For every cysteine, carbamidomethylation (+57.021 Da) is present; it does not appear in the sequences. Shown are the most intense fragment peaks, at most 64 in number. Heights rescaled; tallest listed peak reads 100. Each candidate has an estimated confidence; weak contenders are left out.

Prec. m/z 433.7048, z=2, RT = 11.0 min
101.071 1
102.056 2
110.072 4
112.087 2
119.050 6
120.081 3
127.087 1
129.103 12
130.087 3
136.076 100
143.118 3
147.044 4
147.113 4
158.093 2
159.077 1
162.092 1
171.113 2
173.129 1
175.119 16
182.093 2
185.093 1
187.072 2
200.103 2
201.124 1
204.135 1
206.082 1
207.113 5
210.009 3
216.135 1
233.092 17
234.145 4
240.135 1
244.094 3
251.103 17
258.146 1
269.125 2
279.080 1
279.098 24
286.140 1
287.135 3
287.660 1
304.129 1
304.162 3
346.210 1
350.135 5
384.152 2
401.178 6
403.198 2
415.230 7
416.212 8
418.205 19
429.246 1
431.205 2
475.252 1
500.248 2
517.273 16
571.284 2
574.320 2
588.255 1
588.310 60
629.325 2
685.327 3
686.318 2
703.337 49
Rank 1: YDAVNER
Certainty: 0.99
Other possibilities: nothing close
Chemical formula: C36H55N11O14 | Mass error: +2.4 ppm | Matched intensity: 75% | Bond coverage: 6 of 6 | Stretches of unproven order: none
Peak labels: 102.056 is Imm-E, 112.087 is Imm-R-NH3, 136.076 is Imm-Y, 143.118 is int(AV-CO), 158.093 is y1-NH3, 159.077 is int(DA-CO), 171.113 is int(AV), 175.119 is y1, 187.072 is int(DA), 244.094 is int(NE), 251.103 is a2, 279.098 is b2, 286.140 is int(DAV), 287.135 is y2-NH3, 304.162 is y2, 350.135 is b3, 401.178 is y3-NH3, 418.205 is y3, 500.248 is y4-NH3, 517.273 is y4, 571.284 is y5-NH3, 588.310 is y5, 685.327 is y6-H2O, 686.318 is y6-NH3, 703.337 is y6

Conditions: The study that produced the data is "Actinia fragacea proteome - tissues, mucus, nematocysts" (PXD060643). Species sampled: Actinia fragacea. Experimental condition: extract: SDT buffer protein extract, trypsin digest. The protease here was trypsin. Note that the data were acquired on Q Exactive HF with HCD fragmentation.